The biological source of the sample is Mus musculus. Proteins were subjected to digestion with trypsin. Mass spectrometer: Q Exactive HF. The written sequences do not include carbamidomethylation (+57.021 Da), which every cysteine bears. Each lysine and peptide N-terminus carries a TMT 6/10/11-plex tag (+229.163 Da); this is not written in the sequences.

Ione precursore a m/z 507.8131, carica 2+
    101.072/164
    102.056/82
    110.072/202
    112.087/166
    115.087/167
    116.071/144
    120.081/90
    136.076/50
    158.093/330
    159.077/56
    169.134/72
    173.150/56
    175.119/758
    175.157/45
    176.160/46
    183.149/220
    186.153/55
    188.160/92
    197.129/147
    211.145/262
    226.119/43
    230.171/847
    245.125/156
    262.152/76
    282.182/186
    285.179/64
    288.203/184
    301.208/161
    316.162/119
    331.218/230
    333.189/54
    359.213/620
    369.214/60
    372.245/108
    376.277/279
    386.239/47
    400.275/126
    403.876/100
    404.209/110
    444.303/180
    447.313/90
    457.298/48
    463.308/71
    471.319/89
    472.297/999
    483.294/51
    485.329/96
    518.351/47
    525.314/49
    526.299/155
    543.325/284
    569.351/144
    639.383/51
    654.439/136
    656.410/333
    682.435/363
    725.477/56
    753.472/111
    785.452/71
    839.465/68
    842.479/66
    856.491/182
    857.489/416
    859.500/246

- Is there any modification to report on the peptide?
  None to report.

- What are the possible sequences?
  ELPLASR - secure

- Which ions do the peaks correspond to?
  {"imm E": 102.056, "imm R-NH3": 112.087, "y_1-NH3": 158.093, "internal AS": 159.077, "y_1": 175.119, "internal LP-CO": 183.149, "internal LP": 211.145, "intact tag": 230.171, "y_2-NH3": 245.125, "y_2": 262.152, "internal PLA": 282.182, "y_3-NH3": 316.162, "a_1": 331.218, "y_3": 333.189, "b_1": 359.213, "internal PLAS": 369.214, "a_2": 444.303, "b_2": 472.297, "y_5-H2O": 525.314, "y_5-NH3": 526.299, "y_5": 543.325, "b_3": 569.351, "y_6-NH3": 639.383, "a_4": 654.439, "y_6": 656.410, "b_4": 682.435, "a_5": 725.477, "b_5": 753.472}

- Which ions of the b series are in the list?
  b1, b2, b3, b4 and b5.